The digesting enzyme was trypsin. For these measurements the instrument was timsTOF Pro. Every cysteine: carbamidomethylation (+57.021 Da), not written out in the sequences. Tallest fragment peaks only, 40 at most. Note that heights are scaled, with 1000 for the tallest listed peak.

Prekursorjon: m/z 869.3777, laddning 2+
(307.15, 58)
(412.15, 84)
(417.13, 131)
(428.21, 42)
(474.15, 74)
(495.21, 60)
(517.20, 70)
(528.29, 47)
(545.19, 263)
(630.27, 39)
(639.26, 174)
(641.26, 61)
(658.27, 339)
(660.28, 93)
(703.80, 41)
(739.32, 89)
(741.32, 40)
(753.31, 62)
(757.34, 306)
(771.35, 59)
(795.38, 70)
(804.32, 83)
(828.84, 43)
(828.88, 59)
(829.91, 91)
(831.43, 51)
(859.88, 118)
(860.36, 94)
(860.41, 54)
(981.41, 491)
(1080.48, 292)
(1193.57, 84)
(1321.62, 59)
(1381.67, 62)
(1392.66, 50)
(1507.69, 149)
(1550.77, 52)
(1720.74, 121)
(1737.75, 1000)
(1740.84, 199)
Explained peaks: y2 (307.15) | y4 (495.21) | y6 (639.26) | y7 (753.31) | y9 (981.41) | y10 (1080.48) | y11 (1193.57) | y13 (1321.62) | y14 (1392.66) | y15 (1507.69) | b4 (417.13) | b5 (474.15) | b6 (545.19) | b7 (658.27) | b8 (757.34) | b8-H2O (739.32) | a7 (630.27) | precursor (1737.75)
Ranked matches: {"DDDAGALVIDNGSGMCK": 0.99}
Modified residues: only the fixed ones
Formula: C68H112N20O29S2
Calculated monoisotopic mass: 1736.7345 Da
Intensity explained: 69%
Bond coverage: 11 of 16
Observed mass: 1736.741 Da
Cleavage: one end was not made by the enzyme